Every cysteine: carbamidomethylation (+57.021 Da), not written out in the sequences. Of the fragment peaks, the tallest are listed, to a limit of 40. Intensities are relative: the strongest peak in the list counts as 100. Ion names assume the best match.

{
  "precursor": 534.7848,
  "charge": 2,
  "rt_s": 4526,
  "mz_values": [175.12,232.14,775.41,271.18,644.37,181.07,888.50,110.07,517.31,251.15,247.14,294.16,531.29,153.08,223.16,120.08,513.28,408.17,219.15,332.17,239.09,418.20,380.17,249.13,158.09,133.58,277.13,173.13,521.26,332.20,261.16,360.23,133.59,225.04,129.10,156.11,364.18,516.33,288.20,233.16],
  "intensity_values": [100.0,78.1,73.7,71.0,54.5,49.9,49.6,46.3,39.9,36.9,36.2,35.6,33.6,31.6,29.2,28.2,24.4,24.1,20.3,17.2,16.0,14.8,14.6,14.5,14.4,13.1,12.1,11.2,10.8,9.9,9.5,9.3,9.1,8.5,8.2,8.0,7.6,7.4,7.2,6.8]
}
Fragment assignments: {"110.07": "imm H", "153.08": "a1", "158.09": "y1-NH3", "175.12": "y1", "181.07": "b1", "232.14": "y2", "294.16": "b2", "418.20": "y4", "513.28": "y5-H2O", "531.29": "y5", "644.37": "y6", "775.41": "y7", "888.50": "y8"}
Candidates:
* (+43.01)-HLMLLADGR [high, 90%]
PTMs: carbamylation on the N-terminus
Chemical formula: C45H77N15O13S
Monoisotopic mass: 1067.5546 Da
Mass error: +0.4 ppm
Intensity explained: 55%
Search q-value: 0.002
Source protein: adenosylhomocysteinase (A0A0F7SM14)
Location: 158-166
Precursor neutral mass: 1067.555 Da
Residues whose order the peaks leave open: A6-D7

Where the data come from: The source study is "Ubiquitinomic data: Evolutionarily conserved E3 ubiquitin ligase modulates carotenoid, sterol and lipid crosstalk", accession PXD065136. Material from Phaffia rhodozyma was analysed. Experimental condition: strain: CBS 6938; genotype: wild type; material: cells; time: 12 h culture; extract: K-ε-GG ubiquitin remnant peptide enrichment. Proteolytic enzyme: trypsin. The instrument was Q Exactive HF-X, and the fragmentation method was HCD.